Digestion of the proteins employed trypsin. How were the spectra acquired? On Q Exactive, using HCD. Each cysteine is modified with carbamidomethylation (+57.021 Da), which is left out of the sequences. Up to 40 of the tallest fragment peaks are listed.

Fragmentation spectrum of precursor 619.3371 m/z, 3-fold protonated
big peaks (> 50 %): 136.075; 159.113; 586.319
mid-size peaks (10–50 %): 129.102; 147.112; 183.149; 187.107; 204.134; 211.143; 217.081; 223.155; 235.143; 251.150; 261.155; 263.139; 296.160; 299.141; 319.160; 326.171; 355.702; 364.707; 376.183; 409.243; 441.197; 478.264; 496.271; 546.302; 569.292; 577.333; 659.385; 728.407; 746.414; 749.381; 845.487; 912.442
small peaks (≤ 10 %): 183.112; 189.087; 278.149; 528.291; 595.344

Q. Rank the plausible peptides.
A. HLPPTLSVVYYPLDNK
Match confidence: 99%

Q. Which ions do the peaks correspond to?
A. 129.10 -> y1-H2O; 136.08 -> immonium Y; 147.11 -> y1; 159.11 -> internal SV-CO; 183.15 -> internal LP-CO; 187.11 -> internal SV; 211.14 -> internal LP; 223.16 -> a2; 235.14 -> internal VY-CO; 251.15 -> b2; 261.16 -> y2; 263.14 -> internal VY; 278.15 -> internal PPT-H2O; 296.16 -> internal PPT; 326.17 -> internal PLD; 364.71 -> b7-H2O^2; 376.18 -> y3; 409.24 -> internal LPPT; 528.29 -> b5-H2O; 546.30 -> b5; 569.29 -> y5-NH3; 586.32 -> y5; 595.34 -> internal PPTLSV; 659.39 -> b6; 728.41 -> b7-H2O; 746.41 -> b7; 749.38 -> y6; 845.49 -> b8; 912.44 -> y7

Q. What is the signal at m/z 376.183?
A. The ion y3 gives the peak at m/z 376.183; it corresponds to the last 3 residues (DNK), charge 1+.

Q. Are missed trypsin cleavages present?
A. No.